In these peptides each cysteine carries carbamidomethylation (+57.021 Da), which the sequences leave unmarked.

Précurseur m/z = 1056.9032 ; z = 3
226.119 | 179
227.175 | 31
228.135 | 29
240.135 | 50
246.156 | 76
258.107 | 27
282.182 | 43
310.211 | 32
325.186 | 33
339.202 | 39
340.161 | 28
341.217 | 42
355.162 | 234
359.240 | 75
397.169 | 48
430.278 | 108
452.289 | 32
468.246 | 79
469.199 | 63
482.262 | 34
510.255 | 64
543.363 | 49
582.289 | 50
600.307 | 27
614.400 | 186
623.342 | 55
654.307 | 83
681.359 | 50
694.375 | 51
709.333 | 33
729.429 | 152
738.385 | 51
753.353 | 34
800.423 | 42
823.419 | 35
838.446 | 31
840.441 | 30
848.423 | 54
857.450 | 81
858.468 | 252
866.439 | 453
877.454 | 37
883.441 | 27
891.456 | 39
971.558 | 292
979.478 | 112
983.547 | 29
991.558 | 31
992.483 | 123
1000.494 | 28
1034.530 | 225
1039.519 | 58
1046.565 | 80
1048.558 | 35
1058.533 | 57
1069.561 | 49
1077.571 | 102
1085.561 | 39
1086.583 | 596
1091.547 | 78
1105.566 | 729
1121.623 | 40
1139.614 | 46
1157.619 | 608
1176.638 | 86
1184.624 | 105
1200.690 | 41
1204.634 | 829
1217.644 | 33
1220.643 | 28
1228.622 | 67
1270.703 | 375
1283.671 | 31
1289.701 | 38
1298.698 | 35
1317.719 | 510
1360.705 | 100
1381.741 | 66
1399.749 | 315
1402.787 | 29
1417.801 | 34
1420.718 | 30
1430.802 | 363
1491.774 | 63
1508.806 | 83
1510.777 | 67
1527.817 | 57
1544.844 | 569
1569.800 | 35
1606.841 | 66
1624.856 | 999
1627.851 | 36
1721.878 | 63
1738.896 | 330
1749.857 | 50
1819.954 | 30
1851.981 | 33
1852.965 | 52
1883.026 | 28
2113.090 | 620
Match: ITITDHGQPAAVLINPQELADLEDALALAR (prob. 99%)
Chemical formula: C139H230N38O46
Error: +1.6 ppm
Matched intensity: 76%
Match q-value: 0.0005
Protein match: Antitoxin (relB, A0ABY3ZA76)
Residues: 28-57
Organism: Streptomyces rimosus
Neutral mass: 3167.688 Da
Order not shown by the fragments: I1-H6, P9-A10, A29-R30
Ion assignments: y15 (1624.856), b12 (1204.634), b11 (1105.566), y11 (1157.619), y10 (1086.583), b15 (1544.844), b13 (1317.719), b8 (866.439), y12 (1270.703), b14 (1430.802), y16 (1738.896), y13 (1399.749), y9 (971.558), y8 (858.468), internal PQE (355.162), b10 (1034.530), y6 (614.400), internal QP (226.119), y7 (729.429), y4 (430.278), a11 (1077.571), a12 (1176.638), internal PQELAD (654.307), internal PQEL (468.246), y2 (246.156), y3 (359.240), y14-NH3 (1510.777), y13-H2O (1381.741), y15-H2O (1606.841), y16-NH3 (1721.878), y14 (1527.817), b8-H2O (848.423), b7 (738.385), internal PAA (240.135), b6 (681.359), y10-NH3 (1069.561), y5 (543.363), y11-H2O (1139.614), internal LIN (341.217), internal PAAV (339.202), y17 (1851.981), internal INP (325.186), internal PAAVL (452.289), b3-H2O (310.211), internal LI (227.175), a8 (838.446), internal IN (228.135), internal NPQ (340.161), b23^2 (1220.643), internal QE (258.107)

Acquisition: Sample: Streptomyces rimosus subsp. rimosus. Conditions of this sample: material: cells. For digestion, trypsin was used. For these measurements the instrument was Q Exactive HF. Where isotope peaks gave a fragment's charge, it was converted to its singly charged m/z.